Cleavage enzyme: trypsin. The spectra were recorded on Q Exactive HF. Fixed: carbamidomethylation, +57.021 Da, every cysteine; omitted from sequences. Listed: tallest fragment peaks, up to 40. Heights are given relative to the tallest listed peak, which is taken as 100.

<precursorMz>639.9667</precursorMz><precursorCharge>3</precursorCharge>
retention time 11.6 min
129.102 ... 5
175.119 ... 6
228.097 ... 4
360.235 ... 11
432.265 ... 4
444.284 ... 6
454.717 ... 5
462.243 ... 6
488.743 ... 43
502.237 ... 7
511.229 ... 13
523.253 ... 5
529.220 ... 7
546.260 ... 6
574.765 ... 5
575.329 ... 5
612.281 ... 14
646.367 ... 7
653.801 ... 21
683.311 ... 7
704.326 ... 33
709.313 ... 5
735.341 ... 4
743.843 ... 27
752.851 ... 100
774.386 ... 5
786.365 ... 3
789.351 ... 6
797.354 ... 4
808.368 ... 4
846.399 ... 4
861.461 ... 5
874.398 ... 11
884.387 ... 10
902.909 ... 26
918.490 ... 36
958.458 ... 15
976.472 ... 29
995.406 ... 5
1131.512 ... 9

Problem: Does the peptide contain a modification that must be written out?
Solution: Yes, the peptide has deamidation on N11.

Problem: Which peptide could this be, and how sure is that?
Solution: LGGGEPTGTGN[Deamidated]GLGSDDRTR
Confidence in the match: almost certain

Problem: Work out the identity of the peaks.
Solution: 175.119 is y1, 432.265 is y3, 488.743 is y9++, 546.260 is y10++, 574.765 is y11++, 653.801 is y13++, 704.326 is y14++, 743.843 is y15-H2O++, 752.851 is y15++, 789.351 is y7-NH3, 808.368 is y16-H2O++, 874.398 is y18++, 902.909 is y19++, 958.458 is y9-H2O, 976.472 is y9, 1131.512 is y11-NH3

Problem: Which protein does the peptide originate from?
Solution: HotDog ACOT-type domain-containing protein (PPAR00522_LOCUS14654, A0A7S0V8N1, Polytomella parva), residues 299 to 318.